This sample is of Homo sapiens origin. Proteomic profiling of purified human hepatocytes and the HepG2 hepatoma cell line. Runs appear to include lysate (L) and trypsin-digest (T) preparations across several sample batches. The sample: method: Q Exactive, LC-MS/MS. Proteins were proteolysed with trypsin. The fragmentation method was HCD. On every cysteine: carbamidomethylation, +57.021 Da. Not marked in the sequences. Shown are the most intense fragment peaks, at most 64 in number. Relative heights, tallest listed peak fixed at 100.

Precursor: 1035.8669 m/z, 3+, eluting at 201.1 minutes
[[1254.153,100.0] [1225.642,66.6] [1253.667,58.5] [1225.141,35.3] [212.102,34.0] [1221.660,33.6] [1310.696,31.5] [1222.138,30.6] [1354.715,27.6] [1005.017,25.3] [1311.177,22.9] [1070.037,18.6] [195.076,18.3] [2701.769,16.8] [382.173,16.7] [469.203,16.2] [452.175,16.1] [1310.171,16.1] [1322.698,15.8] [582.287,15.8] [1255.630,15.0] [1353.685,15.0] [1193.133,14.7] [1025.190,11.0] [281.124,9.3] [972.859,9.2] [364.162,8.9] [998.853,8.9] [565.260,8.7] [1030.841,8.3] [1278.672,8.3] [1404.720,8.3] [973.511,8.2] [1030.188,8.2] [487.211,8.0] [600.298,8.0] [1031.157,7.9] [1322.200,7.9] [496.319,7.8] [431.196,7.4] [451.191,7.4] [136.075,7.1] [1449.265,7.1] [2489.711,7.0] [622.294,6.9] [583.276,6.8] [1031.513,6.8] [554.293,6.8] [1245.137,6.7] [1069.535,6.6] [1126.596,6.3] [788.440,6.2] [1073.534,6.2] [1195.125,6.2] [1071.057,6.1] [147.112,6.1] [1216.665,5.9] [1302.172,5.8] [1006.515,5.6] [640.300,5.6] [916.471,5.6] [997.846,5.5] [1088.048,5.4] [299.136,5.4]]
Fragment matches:
  147.112 y1
  788.440 y7
  1005.017 y17^2+
  1069.535 y18^2+
  1225.141 y21^2+
  1253.667 y22^2+
  1310.171 y23^2+
  1353.685 y24^2+
  997.846 y27^3+
  212.102 b2
  299.136 b3
  487.211 b5
  600.298 b6
  1193.133 y21-CH4SO^2+
  1245.137 y22-NH3^2+
  195.076 b2-NH3
  281.124 b3-H2O
  382.173 b4-H2O
  469.203 b5-H2O
  582.287 b6-H2O
  583.276 b6-NH3
  640.300 b7-NH3
  1030.188 precursor-NH3^3+
  1225.642 y21^2+ iso1
Peptide: NPSTSLGPTLEPEEVVNRLM[Oxidation]HGILTEQK
Conf.: 0.90
Could also be: -
Modifications: oxidation on M20
Chemical formula: C133H221N37O46S
Precursor mass error: -0.8 ppm
Bond coverage: 11 of 27
Protein match: Estradiol 17-beta-dehydrogenase 11 (HSD17B11, Q8NBQ5)
Position in protein: 228-255
Protein's organism: Homo sapiens